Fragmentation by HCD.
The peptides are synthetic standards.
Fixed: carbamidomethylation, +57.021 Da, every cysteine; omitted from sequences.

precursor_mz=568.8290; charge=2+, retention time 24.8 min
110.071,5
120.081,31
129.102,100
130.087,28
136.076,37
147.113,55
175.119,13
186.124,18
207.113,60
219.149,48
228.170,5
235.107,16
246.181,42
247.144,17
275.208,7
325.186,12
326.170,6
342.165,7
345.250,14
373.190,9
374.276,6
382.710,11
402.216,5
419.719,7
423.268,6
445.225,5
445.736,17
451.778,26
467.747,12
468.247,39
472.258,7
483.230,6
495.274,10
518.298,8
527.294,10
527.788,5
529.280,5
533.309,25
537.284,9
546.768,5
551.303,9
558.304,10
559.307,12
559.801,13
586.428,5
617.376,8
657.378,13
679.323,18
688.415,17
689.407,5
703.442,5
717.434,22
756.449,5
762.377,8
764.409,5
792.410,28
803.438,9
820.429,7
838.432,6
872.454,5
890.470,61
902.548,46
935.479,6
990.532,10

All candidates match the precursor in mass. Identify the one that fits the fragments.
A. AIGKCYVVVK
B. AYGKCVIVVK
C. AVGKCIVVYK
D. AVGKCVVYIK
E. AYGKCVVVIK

B - AYGKCVIVVK. Matches among the b and y ions: 6 for A, 11 for B, 3 for C, 4 for D and 9 for E.

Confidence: 99%
Labelled peaks: y_1-H2O+ at 129.10; y_1-NH3+ at 130.09; imm. Y at 136.08; y_1+ at 147.11; internal-GK at 186.12; a_2+ at 207.11; y_2-H2O+ at 228.17; b_2+ at 235.11; y_2+ at 246.18; y_3+ at 345.25; internal-CVI at 373.19; b_4-H2O+ at 402.22; y_7++ at 423.27; internal-GKCV at 445.23; y_8++ at 451.78; internal-CVIV at 472.26; y_9++ at 533.31; b_6+ at 679.32; y_6+ at 717.43; a_7+ at 764.41; b_7+ at 792.41; y_8+ at 902.55